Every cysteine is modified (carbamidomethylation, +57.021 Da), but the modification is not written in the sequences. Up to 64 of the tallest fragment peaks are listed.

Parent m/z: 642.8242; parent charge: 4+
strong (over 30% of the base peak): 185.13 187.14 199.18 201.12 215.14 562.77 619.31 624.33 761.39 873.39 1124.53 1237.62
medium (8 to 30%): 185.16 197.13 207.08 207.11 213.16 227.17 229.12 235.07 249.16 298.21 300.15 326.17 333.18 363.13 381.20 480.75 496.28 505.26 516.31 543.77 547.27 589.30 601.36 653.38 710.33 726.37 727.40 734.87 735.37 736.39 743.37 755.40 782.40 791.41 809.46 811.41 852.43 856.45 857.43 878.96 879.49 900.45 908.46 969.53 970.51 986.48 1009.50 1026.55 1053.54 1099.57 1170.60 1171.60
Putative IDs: {"M(ox)SQLERNIETIIN(deam)TFHQYSVK": "confident, 99%"}
Mods: oxidation on M1 and deamidation on N13; Molecular formula: C112H178N30O37S; Calculated mass: 2567.2690 Da; Share of listed intensity explained: 33%; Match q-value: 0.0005
Ions assigned:
m/z 207.08: a2
m/z 235.07: b2
m/z 363.13: b3
m/z 381.20: y6++
m/z 496.28: y4
m/z 505.26: y8++
m/z 562.77: y9++
m/z 619.31: y10++
m/z 624.33: y5
m/z 761.39: y6
m/z 811.41: b7-CH4SO
m/z 908.46: y7
m/z 1009.50: y8
m/z 1124.53: y9
m/z 1237.62: y10

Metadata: Sample conditions: organism: Homo sapiens; material: dental calculus (archaeological). The digest was prepared with trypsin. The peptide ions were fragmented by HCD; the mass spectrometer was Q Exactive Plus.